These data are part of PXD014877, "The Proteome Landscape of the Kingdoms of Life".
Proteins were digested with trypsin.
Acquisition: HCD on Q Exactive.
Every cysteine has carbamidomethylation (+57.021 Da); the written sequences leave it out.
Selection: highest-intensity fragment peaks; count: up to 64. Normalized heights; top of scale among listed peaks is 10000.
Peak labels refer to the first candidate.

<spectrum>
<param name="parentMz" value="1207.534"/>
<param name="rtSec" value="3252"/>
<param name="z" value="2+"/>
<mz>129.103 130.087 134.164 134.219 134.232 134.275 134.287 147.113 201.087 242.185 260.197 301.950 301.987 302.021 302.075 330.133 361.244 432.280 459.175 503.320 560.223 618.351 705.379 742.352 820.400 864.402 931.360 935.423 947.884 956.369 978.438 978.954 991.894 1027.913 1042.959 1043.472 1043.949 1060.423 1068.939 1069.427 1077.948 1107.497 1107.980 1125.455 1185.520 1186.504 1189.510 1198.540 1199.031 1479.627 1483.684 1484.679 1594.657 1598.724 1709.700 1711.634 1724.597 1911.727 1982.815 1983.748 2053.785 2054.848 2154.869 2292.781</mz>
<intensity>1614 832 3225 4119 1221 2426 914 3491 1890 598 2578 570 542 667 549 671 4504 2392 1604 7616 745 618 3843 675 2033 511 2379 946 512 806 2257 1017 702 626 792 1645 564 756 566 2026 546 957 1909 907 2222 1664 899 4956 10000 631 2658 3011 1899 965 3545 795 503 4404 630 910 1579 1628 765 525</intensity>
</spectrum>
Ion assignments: y1 = 147.113, y2 = 260.197, y3 = 361.244, y4 = 432.280, y5 = 503.320, y6 = 618.351, y7 = 705.379, y8 = 820.400, y9 = 935.423, y13 = 1483.684, y13²⁺ = 742.352, y14 = 1598.724, y17²⁺ = 978.438, y18²⁺ = 1042.959, y19²⁺ = 1107.497, b2 = 201.087, b3 = 330.133, b4 = 459.175, b5 = 560.223, b8 = 931.360, b12 = 1479.627, b13 = 1594.657, b14 = 1709.700, b16 = 1911.727, b16²⁺ = 956.369, b17 = 1982.815, b17²⁺ = 991.894, b18 = 2053.785, b19 = 2154.869, b19²⁺ = 1077.948, y1-H2O = 129.103, y1-NH3 = 130.087, y2-H2O = 242.185, b19-H2O²⁺ = 1068.939, b19-NH3²⁺ = 1069.427, b20-H2O²⁺ = 1125.455, prec-H2O²⁺ = 1198.540, prec-NH3²⁺ = 1199.031, y13 isotope = 1484.679
Best match: AEEETQQDQTYRDDSDAATLK (prob. 0.99)
Chemical formula: C97H152N28O44; Intensity explained: 73%; Order not shown by the fragments: A1-E2, Q9-R12